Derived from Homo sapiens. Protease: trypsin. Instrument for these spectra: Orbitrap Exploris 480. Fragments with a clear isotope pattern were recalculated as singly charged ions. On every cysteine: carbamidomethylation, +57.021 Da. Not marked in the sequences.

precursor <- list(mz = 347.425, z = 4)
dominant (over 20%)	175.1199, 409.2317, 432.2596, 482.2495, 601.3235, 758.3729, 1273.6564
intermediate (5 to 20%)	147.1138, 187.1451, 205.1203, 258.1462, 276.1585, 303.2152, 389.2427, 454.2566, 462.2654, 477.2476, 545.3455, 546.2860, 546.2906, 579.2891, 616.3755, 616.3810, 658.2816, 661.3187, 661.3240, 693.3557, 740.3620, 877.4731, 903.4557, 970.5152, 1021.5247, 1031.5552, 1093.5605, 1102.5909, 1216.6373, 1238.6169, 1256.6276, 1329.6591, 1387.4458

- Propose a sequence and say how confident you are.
  GGRPGGFPDHPHR (almost certain, 99%)

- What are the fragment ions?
  y(1) (175.1199); y(3) (409.2317); y(3)++ (205.1203); y(4) (546.2906); y(5) (661.3187); y(6) (758.3729); y(12) (1329.6591); b(6) (482.2495); y(6)-H2O (740.3620); a(6) (454.2566)